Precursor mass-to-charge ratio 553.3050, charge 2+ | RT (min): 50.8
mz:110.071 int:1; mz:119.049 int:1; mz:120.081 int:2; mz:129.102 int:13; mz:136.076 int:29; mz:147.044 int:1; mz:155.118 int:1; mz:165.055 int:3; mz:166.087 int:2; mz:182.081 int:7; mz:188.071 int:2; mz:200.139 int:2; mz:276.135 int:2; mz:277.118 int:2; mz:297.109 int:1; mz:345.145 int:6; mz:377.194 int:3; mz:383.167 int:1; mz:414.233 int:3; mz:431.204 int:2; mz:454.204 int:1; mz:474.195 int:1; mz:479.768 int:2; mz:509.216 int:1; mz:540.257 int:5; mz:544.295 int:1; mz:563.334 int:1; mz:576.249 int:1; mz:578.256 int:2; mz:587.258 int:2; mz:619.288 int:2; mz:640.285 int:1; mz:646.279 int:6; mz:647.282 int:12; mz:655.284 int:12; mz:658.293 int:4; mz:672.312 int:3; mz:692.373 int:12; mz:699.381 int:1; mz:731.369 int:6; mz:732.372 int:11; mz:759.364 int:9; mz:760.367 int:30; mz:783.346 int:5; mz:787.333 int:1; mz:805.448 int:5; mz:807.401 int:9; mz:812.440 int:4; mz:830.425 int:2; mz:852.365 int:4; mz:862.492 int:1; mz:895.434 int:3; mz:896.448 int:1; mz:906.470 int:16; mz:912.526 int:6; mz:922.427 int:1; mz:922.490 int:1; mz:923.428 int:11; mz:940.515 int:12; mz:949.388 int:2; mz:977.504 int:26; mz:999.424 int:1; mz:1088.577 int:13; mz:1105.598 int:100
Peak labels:
mz,ion
166.087,y1 +F
563.334,y4 +RQL
692.373,y5 +E
807.401,y6 +D
906.470,y7 +V
977.504,y8 +A
200.139,b2 +KA
414.233,b4 +VD
699.381,b6 +ER
940.515,b8 +QL
912.526,a8
544.295,precursor-H2O++
1105.598,precursor
120.081,imm(F)
Candidates:
  KAVDERQLF, 98%
Mods: none
Molecular formula: C49H80N14O15
Calculated monoisotopic mass: 1104.5928 Da
Intensity explained: 44%
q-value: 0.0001
Measured neutral mass: 1104.595 Da
Residues whose order the peaks leave open: Q7-L8

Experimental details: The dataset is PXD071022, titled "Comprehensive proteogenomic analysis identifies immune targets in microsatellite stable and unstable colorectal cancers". The sample was prepared from Homo sapiens. Conditions of this sample: material: primary tumor tissue (colon); clinical group: colorectal adenocarcinoma; extract: HLA class I peptides (W6/32 immunoprecipitation). The peptides were measured without protease digestion. Instrument for these spectra: Orbitrap Ascend.